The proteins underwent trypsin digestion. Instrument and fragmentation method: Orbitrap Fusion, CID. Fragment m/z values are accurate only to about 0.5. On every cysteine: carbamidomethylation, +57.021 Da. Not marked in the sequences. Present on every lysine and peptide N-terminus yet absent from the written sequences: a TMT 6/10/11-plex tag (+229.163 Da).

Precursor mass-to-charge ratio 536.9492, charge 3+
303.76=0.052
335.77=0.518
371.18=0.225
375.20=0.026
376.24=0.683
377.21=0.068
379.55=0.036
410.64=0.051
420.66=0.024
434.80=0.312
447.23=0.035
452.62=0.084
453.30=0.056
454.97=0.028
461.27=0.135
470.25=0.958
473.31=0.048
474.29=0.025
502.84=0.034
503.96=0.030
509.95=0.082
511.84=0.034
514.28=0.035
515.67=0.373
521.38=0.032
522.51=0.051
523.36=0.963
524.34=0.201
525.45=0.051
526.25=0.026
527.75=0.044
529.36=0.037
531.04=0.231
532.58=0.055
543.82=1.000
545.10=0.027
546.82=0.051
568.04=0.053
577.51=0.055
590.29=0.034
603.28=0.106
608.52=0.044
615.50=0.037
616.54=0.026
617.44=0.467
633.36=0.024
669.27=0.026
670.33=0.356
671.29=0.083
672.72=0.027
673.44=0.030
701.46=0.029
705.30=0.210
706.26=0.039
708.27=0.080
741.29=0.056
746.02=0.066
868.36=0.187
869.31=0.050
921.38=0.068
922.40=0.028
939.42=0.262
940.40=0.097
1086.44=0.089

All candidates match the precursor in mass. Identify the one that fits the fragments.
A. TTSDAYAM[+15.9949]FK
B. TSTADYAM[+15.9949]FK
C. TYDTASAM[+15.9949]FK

B. Ion matches (b and y): 11 for A, 13 for B and 9 for C.

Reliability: near certain
Annotation: y3++ at 335.77; y4++ at 371.18; y1 at 376.24; y1 13C at 377.21; b6++ at 434.80; y5++ at 452.62; b7-H2O++ at 461.27; b7++ at 470.25; y2 at 523.36; y2 13C at 524.34; p-H2O+++ at 531.04; b8++ at 543.82; b4 at 590.29; b9++ at 617.44; y3 at 670.33; y3 13C at 671.29; b5 at 705.30; b5 13C at 706.26; y4 at 741.29; b6 at 868.36; b6 13C at 869.31; b7-H2O at 921.38; b7-H2O 13C at 922.40; b7 at 939.42; b7 13C at 940.40; b8 at 1086.44